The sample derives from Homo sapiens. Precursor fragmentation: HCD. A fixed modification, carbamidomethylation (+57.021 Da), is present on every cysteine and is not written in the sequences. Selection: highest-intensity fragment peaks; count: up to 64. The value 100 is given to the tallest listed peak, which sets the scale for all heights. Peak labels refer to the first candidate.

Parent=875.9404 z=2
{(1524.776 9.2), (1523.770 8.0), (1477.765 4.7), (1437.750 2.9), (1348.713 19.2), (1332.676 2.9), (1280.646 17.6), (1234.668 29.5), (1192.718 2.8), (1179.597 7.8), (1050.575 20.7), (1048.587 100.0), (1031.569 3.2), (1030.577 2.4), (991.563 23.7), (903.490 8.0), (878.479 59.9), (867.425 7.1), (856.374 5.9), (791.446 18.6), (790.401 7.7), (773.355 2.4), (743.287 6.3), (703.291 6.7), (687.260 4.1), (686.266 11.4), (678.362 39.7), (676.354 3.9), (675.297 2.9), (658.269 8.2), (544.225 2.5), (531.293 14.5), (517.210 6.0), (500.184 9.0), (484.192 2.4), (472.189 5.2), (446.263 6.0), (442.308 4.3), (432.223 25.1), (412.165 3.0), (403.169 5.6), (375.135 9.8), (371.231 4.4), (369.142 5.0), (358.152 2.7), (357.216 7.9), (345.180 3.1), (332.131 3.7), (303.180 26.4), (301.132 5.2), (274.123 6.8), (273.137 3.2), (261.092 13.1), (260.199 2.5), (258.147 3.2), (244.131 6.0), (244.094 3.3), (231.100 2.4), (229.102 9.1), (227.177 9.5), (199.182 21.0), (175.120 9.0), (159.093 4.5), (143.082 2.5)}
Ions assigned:
1048.587	y9
878.479	y7
678.362	y5
1234.668	y10
303.180	y2
432.223	y3
991.563	y8
1348.713	y11
791.446	y6
531.293	y4
261.092	int. ME
686.266	b6-NH3
375.135	int. MEN
175.120	y1
500.184	b5-NH3
867.425	p-NH3 2+
274.123	b3
703.291	b6
743.287	b7-NH3
517.210	b5
856.374	b8-NH3
403.169	b4
301.132	int. NW
1477.765	y12
159.093	imm. W
332.131	int. AME
244.094	int. EN
1031.569	y9-NH3
273.137	int. NW-CO
258.147	int. GLS
675.297	a6
358.152	int. NWG
143.082	b2
1030.577	y9-H2O
Best match: AAMENWGLSIFVEQR, 99%
Modified residues: none | Precursor error: +8.8 ppm | Share of listed intensity explained: 71% | Cleavages seen: 13 of 14 | Protein: Thyrotropin-releasing hormone-degrading ectoenzyme (TRHDE, Q9UKU6) | Residues: 449-463 | Species: Homo sapiens
Probably mixed in: LISGVTEFLNTEGELK, charge 2, m/z 875.47; its peaks: b2 227.177, y2 260.199, b4 371.231, y4 446.263, y6 676.354, y7 790.401, y8 903.490, y10 1179.597, y11 1280.646, y14 1523.770